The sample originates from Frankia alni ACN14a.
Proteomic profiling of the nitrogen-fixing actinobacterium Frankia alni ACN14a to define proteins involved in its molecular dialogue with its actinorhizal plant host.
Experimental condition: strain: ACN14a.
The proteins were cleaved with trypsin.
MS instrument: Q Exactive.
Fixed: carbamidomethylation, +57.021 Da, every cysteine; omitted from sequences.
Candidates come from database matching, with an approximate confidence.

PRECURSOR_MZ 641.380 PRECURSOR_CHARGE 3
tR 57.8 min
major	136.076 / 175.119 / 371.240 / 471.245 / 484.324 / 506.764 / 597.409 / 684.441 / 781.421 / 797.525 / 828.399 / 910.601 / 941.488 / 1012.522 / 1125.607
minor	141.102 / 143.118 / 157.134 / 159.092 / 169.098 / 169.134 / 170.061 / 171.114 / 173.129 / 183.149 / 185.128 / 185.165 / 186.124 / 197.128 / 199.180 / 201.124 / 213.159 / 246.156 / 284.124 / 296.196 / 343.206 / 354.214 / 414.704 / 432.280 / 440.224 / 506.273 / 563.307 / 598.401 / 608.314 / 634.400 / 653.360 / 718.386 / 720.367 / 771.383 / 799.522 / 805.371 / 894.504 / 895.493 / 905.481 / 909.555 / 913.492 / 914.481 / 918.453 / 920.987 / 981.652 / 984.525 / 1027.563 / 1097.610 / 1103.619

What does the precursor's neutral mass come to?
Multiplying (m/z − 1.00728) by 3 gives a neutral mass of 1921.118 Da.

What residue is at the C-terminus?
Arginine (R)

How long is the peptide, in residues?
It contains 18 residues.

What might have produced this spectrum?
RPGEPAYGIALISLLPVR (very high)

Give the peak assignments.
684.441 → y(6)
828.399 → b(8)
1012.522 → b(10)
797.525 → y(7)
371.240 → y(3)
175.119 → y(1)
484.324 → y(4)
471.245 → b(9)++
506.764 → b(10)++
597.409 → y(5)
1125.607 → b(11)
136.076 → imm(Y)
941.488 → b(9)
910.601 → y(8)
186.124 → y(3)++
414.704 → b(8)++
981.652 → y(9)
143.118 → int GI-CO
354.214 → y(3)-NH3
201.124 → int IS
173.129 → int IS-CO
913.492 → a(9)
1097.610 → a(11)
563.307 → b(11)++
185.128 → int IA
171.114 → int GI
157.134 → int IA-CO
984.525 → a(10)
169.134 → int PV-CO
608.314 → b(6)
169.098 → int PA
197.128 → int PV
141.102 → int PA-CO
771.383 → b(7)
440.224 → b(4)
284.124 → int PGE

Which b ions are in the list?
b4, b6, b7, b8, b9, b10 and b11.

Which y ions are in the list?
y1, y3, y4, y5, y6, y7, y8 and y9.

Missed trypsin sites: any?
Missed sites: 0.